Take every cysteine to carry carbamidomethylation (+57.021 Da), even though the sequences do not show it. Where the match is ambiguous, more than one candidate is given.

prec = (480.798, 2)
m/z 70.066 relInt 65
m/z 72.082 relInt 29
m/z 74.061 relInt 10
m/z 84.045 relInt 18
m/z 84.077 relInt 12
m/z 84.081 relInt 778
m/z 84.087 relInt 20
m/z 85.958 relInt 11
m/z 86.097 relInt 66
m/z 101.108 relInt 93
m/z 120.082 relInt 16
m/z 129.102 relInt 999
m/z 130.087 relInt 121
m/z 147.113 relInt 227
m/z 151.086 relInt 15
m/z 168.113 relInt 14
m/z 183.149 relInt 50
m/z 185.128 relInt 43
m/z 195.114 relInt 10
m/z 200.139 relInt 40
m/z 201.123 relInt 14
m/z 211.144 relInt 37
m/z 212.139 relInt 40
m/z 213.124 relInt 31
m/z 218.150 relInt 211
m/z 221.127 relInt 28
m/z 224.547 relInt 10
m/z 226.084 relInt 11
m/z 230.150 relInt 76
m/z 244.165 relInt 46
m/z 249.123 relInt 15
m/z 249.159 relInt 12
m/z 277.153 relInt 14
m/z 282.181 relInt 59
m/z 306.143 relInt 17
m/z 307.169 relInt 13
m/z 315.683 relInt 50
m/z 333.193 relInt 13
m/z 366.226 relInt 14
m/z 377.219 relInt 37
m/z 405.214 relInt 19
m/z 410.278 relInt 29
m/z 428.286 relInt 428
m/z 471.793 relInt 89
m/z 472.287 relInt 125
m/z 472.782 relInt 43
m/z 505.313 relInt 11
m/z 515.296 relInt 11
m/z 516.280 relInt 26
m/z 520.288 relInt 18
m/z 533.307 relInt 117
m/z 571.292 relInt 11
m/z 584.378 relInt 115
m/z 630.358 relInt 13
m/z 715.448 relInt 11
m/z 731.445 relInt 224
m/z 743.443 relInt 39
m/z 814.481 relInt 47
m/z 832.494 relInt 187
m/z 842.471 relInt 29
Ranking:
1) KTFGVPIAK, probability 0.99
Modifications: none
Backbone bonds with an ion: 7 of 8
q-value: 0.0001
From protein: Medium-chain specific acyl-CoA dehydrogenase, mitochondrial (PSYICH_LOCUS7886, A0A9P0G9H5)
Protein positions: 305-313
Organism: Psylliodes chrysocephalus
Precursor neutral mass: 959.581 Da
Residues the ladder does not order: G4-V5
Peak annotations: 70.07 imm P | 72.08 imm V | 74.06 imm T | 84.08 imm K-NH3 | 86.10 imm L/I | 101.11 a1 | 120.08 imm F | 129.10 y1-H2O | 130.09 y1-NH3 | 147.11 y1 | 183.15 internal PI-CO | 185.13 internal IA | 200.14 y2-H2O | 201.12 y2-NH3 | 211.14 internal PI | 212.14 b2-H2O | 213.12 b2-NH3 | 218.15 y2 | 221.13 internal TF-CO | 230.15 b2 | 249.12 internal TF | 282.18 internal PIA | 306.14 internal TFG | 307.17 b6-NH3^2+ | 315.68 b6^2+ | 366.23 y7^2+ | 377.22 b3 | 405.21 internal TFGV | 410.28 y4-H2O | 428.29 y4 | 471.79 precursor-H2O^2+ | 472.29 precursor-NH3^2+ | 505.31 a5 | 515.30 b5-H2O | 516.28 b5-NH3 | 533.31 b5 | 584.38 y6 | 630.36 b6 | 715.45 a7 | 731.45 y7 | 743.44 b7 | 814.48 b8 | 832.49 y8

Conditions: Sampled organism(s): Psylliodes chrysocephalus. Sample details: material: whole body, adult females (pool of 4). Protein cleavage by trypsin. Fragmentation was carried out by HCD, with Q Exactive as the instrument.